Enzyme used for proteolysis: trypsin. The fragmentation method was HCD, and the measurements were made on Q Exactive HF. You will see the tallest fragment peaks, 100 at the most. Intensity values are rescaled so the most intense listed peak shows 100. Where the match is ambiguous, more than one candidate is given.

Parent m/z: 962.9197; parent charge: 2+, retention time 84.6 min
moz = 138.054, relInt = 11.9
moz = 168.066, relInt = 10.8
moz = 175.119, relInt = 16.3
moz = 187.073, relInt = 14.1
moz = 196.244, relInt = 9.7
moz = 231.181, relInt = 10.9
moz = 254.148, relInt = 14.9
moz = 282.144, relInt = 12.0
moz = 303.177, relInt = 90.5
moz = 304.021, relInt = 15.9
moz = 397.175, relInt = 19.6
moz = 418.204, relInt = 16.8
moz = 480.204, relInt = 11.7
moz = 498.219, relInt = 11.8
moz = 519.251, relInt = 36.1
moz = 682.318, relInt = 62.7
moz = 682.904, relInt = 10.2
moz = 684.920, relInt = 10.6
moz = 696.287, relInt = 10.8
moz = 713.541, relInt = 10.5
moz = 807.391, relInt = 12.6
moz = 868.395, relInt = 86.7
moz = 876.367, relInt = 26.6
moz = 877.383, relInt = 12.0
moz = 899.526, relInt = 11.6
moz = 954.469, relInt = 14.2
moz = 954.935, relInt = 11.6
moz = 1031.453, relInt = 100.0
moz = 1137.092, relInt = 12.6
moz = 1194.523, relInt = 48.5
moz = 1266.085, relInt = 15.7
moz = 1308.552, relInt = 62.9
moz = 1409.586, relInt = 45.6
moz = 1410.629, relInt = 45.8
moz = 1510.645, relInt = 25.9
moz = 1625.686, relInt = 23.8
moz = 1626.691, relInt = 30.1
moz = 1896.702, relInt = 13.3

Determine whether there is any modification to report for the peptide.
No.

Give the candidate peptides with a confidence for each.
EGIDTTNYYWYTDQR 99%

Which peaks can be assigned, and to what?
y1: 175.119
y2: 303.177
y3: 418.204
y4: 519.251
y5: 682.318
y6: 868.395
y7: 1031.453
y8: 1194.523
y9: 1308.552
y11: 1510.645
y12: 1625.686
b2: 187.073
b3-H2O: 282.144
b4-H2O: 397.175
b5-H2O: 498.219
b8-H2O: 876.367
internal-TTNY: 480.204
y12+i: 1626.691

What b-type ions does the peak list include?
b2.

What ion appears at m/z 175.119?
You are looking at y1 at m/z 175.119, which corresponds to the last residue (R), charge 1+.

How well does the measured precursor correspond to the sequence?
Taking 962.9210 as the calculated m/z, the error equals -1.4 ppm.